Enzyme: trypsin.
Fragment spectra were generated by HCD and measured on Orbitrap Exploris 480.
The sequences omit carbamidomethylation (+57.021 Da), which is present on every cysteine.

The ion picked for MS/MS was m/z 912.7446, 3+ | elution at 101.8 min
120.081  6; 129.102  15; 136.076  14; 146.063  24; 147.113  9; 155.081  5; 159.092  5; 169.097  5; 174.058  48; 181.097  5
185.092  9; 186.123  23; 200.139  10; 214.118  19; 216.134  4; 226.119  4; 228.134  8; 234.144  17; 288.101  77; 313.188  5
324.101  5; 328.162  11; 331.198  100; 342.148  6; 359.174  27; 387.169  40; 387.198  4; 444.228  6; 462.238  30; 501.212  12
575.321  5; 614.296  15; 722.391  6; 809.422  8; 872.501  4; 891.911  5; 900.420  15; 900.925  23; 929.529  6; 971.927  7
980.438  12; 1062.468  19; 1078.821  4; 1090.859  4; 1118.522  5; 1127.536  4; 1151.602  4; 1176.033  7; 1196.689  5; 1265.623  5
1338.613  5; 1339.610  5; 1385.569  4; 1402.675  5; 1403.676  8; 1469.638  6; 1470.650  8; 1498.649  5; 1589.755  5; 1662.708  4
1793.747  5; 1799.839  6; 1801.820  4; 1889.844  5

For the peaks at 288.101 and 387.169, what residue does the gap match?
Measured gap 99.068 versus residue mass 99.068: a match to valine (V).

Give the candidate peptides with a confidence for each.
[Acetyl]-MNVNLYCPNGEHDNNISFIMPSK (prob. 99%)

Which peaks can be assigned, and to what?
120.081 → immonium F
129.102 → y1-H2O
136.076 → immonium Y
146.063 → a1
147.113 → y1
174.058 → b1
185.092 → internal PS
186.123 → internal NV-CO
200.139 → internal NL-CO
214.118 → internal NV
216.134 → y2-H2O
228.134 → internal NL
234.144 → y2
288.101 → b2
313.188 → y3-H2O
324.101 → internal YC
328.162 → internal NVN
331.198 → y3
359.174 → a3
387.169 → b3
444.228 → y4-H2O
462.238 → y4
501.212 → b4
575.321 → y5
614.296 → b5
722.391 → y6
809.422 → y7
891.911 → y16-NH3²⁺
900.420 → y16²⁺
900.925 → y16²⁺ iso1
971.927 → y17-NH3²⁺
980.438 → y17²⁺
1265.623 → y11
1402.675 → y12
1403.676 → y12 iso1
1799.839 → y16

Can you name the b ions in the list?
b1, b2, b3, b4 and b5.

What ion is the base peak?
The peak at m/z 331.198 is y3: the last 3 residues (PSK), charge 1+.

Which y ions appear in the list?
y1, y2, y3, y4, y5, y6, y7, y11, y12, y16 and y17.

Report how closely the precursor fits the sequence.
theoretical_mz=912.7453; error=-0.8 ppm.